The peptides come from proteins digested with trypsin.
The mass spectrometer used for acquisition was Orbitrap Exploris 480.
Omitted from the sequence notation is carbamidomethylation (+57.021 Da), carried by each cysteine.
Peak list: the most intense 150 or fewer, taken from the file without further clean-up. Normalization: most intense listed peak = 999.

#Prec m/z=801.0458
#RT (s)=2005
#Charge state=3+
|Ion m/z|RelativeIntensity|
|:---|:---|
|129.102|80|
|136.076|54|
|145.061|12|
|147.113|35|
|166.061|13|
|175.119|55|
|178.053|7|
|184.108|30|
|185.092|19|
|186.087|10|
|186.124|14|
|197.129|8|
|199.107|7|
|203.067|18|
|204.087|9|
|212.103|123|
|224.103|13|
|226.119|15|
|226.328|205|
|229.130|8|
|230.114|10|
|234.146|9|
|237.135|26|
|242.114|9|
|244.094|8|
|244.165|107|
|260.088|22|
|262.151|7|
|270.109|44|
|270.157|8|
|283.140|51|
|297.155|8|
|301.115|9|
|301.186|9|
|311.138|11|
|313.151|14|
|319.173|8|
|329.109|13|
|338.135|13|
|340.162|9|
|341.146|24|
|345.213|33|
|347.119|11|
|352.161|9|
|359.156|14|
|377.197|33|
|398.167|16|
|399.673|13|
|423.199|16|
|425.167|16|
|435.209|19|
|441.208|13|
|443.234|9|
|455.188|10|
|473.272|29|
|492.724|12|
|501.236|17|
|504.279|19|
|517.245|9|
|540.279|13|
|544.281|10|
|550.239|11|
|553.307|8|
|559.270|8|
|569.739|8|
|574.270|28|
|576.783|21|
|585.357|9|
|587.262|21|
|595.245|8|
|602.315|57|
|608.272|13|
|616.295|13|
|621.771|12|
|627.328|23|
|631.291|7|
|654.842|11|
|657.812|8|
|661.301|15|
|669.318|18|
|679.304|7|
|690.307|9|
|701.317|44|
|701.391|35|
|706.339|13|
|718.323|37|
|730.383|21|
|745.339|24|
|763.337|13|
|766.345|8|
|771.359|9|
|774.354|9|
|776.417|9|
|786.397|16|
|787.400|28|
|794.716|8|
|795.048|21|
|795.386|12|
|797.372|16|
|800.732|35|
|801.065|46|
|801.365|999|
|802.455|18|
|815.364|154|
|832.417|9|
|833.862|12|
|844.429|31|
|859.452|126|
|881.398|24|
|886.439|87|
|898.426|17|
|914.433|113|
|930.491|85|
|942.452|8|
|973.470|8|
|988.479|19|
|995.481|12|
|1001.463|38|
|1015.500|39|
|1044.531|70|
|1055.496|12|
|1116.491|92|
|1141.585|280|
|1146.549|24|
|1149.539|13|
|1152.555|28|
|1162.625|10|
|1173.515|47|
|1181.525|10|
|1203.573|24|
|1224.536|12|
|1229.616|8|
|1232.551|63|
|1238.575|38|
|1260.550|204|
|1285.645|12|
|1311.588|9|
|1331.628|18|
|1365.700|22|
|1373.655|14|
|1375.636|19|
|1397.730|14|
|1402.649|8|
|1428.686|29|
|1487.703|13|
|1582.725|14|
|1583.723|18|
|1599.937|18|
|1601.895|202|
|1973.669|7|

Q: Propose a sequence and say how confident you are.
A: ANRTEENVSDGSPNAGTVEQTPK (99%)

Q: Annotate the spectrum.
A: 147.113 (y1+), 244.165 (y2+), 345.213 (y3+), 473.272 (y4+), 602.315 (y5+), 859.452 (y8+), 930.491 (y9+), 1044.531 (y10+), 1141.585 (y11+), 1285.645 (y13+), 1487.703 (y15+), 186.087 (b2+), 443.234 (b4+), 701.317 (b6+), 815.364 (b7+), 914.433 (b8+), 1001.463 (b9+), 501.236 (b9++), 1116.491 (b10+), 1173.515 (b11+), 587.262 (b11++), 1260.550 (b12+), 679.304 (b13++), 129.102 (y1-H2O+), 399.673 (b7-NH3++), 492.724 (b9-NH3++), 550.239 (b10-NH3++), 621.771 (b12-H2O++), 763.337 (b15-NH3++), 886.439 (a8+), 973.470 (a9+), 1232.551 (a12+), 795.048 (parent-H2O+++), 145.061 (internal GS), 184.108 (internal PN-CO), 185.092 (internal SP), 199.107 (internal TP), 203.067 (internal SD), 212.103 (internal PN), 224.103 (internal GSP-H2O), 230.114 (internal QT), 242.114 (internal GSP), 244.094 (internal EN), 260.088 (internal SDG), 283.140 (internal PNA), 340.162 (internal PNAG), 341.146 (internal EQT-H2O), 347.119 (internal SDGS), 359.156 (internal EQT), 441.208 (internal PNAGT), 540.279 (internal PNAGTV), 795.386 (parent-H2O+++ isotope)

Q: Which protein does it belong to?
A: Cyclin-dependent kinase inhibitor 1B (Cdkn1b, A0ABK0LCD0), residues 182 to 204 (other genes whose proteins hold it: 1).

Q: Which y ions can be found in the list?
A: y1, y2, y3, y4, y5, y8, y9, y10, y11, y13 and y15.